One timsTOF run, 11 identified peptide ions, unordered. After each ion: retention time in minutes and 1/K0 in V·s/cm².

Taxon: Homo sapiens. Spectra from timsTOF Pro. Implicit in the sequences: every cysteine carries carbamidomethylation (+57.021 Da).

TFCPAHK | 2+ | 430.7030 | 1.3 min | 0.773
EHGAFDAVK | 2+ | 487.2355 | 20.3 min | 0.842
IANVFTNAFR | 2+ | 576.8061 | 61.4 min | 0.887
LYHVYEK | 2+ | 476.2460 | 20.8 min | 0.843
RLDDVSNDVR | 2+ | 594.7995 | 25.7 min | 0.905
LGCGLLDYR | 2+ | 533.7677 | 53.2 min | 0.892
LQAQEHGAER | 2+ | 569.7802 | 19.7 min | 0.888
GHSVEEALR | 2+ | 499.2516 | 19.9 min | 0.852
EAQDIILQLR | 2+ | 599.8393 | 68.4 min | 0.917
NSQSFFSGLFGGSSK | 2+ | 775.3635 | 77.2 min | 1.022
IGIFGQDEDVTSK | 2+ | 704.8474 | 54.7 min | 0.981